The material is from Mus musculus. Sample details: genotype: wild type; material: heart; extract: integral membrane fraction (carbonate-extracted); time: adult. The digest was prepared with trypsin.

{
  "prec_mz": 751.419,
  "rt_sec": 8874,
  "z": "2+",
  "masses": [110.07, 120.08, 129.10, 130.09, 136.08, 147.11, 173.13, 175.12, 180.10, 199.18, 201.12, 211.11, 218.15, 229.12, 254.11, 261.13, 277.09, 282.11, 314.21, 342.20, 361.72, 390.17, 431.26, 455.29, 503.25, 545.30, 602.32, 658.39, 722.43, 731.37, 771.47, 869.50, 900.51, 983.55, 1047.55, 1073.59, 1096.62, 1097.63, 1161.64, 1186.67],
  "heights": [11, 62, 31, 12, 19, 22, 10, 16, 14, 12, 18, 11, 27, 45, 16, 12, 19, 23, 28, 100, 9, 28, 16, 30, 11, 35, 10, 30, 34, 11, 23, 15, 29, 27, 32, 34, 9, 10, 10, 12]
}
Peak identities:
* 147.11 = y1
* 218.15 = y2
* 431.26 = y4
* 545.30 = y5
* 658.39 = y6
* 771.47 = y7
* 900.51 = y8
* 1047.55 = y9
* 229.12 = b2
* 342.20 = b3
* 455.29 = b4
* 602.32 = b5
* 731.37 = b6
* 129.10 = y1-H2O
* 130.09 = y1-NH3
* 983.55 = y9-CH4SO
* 211.11 = b2-H2O
* 201.12 = a2
* 314.21 = a3
* 261.13 = internal IM[Oxidation]
* 277.09 = internal M[Oxidation]E
* 390.17 = internal IM[Oxidation]E
* 503.25 = internal LIM[Oxidation]E
Candidates:
- [Formyl]-TVLIM[Oxidation]ELINNVAK	85%
Mods: formylation on the N-terminus and oxidation on M5; Molecular formula: C66H116N16O21S; Precursor neutral mass: 1500.823 Da; Order taken from the database: T1-V2, N10-V11